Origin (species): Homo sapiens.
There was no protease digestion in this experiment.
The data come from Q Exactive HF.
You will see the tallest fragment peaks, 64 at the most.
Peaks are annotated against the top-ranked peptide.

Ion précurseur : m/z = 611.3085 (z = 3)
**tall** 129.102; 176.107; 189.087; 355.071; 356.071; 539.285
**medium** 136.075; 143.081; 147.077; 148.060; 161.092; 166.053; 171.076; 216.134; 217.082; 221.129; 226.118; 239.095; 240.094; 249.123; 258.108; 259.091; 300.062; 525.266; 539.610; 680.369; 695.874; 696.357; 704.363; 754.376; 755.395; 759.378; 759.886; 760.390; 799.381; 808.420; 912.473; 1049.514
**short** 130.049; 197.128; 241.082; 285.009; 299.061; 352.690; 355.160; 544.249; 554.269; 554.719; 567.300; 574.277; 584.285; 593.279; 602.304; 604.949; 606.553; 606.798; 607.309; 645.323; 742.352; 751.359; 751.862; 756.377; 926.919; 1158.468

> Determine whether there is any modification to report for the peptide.
The answer is no.

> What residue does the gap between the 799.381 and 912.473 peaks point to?
The distance between the peaks is 113.092, which fits the residue mass of leucine or isoleucine (L/I), 113.084.

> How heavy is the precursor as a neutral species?
Take the m/z, subtract 1.00728, multiply what remains by 3, and you get 1830.904 Da.

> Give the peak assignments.
y15+++	539.285
a2	189.087
y8	799.381
y15++	808.420
y9	912.473
y13++	695.874
y14++ iso1	760.390
y14++	759.886
b2	217.082
y10	1049.514
y10++	525.266
y5	584.285
y7	742.352

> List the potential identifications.
- SEPQEVLHIGSAHNRSA, 99%